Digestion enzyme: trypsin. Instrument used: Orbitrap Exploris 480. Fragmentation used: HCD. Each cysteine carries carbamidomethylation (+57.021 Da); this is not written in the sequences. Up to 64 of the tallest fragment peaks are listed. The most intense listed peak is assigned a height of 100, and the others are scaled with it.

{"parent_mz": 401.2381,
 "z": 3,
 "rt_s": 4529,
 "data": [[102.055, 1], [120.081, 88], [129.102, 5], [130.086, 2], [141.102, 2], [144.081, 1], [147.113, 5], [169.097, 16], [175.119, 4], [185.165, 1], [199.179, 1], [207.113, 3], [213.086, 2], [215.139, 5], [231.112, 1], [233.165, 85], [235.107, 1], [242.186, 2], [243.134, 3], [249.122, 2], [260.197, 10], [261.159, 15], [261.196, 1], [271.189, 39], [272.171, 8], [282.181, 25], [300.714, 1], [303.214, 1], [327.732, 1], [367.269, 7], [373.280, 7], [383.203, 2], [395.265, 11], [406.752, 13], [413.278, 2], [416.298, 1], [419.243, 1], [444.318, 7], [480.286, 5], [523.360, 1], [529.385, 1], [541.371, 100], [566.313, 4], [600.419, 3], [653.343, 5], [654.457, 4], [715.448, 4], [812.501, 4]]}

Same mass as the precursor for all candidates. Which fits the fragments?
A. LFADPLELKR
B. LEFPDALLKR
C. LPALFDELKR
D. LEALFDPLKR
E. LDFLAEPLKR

LEFPDALLKR, labeled B.

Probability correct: 99%
Ion assignments: imm. F 120.081, y7++ 406.752, a2 215.139, y8++ 480.286, y7 812.501, y1 175.119, y6 715.448, b2 243.134, y5 600.419, y3 416.298, y4 529.385, y5++ 300.714, imm. E 102.055, y2 303.214